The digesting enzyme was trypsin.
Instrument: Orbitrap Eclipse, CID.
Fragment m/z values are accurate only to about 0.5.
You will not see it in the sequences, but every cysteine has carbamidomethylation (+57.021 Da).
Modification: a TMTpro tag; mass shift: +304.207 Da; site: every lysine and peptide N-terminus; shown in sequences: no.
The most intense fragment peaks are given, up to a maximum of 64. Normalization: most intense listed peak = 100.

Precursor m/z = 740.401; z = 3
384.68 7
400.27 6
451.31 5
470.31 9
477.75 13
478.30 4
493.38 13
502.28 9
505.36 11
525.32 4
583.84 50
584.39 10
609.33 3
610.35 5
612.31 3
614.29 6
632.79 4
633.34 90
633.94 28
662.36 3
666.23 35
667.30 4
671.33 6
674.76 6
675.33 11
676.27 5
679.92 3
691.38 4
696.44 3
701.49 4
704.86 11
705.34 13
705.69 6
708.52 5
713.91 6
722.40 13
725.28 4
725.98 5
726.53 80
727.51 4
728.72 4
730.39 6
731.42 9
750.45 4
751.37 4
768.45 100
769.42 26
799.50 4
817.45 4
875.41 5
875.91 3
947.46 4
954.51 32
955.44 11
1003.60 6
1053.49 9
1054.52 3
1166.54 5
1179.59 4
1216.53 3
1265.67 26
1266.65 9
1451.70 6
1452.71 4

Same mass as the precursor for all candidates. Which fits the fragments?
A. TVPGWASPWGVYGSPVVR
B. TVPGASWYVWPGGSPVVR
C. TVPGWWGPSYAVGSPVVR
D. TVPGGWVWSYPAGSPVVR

Choose B, TVPGASWYVWPGGSPVVR. How many b and y ions does each candidate match? 5 for A, 17 for B, 5 for C and 4 for D.

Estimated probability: 0.99
What each peak is: 384.68: y(8)++ | 470.31: y(4) | 477.75: y(9)++ | 502.28: b(7)++ | 505.36: b(2) | 583.84: b(8)++ | 584.39: b(3)-H2O | 614.29: y(6) | 633.34: b(9)++ | 671.33: y(7) | 726.53: b(10)++ | 730.39: b(5) | 750.45: y(8)-H2O | 751.37: y(8)-NH3 | 768.45: y(8) | 769.42: y(8) isotope | 799.50: b(6)-H2O | 817.45: b(6) | 875.41: b(14)++ | 954.51: y(9) | 955.44: y(9) isotope | 1003.60: b(7) | 1053.49: y(10) | 1054.52: y(10) isotope | 1166.54: b(8) | 1216.53: y(11) | 1265.67: b(9) | 1266.65: b(9) isotope | 1451.70: b(10) | 1452.71: b(10) isotope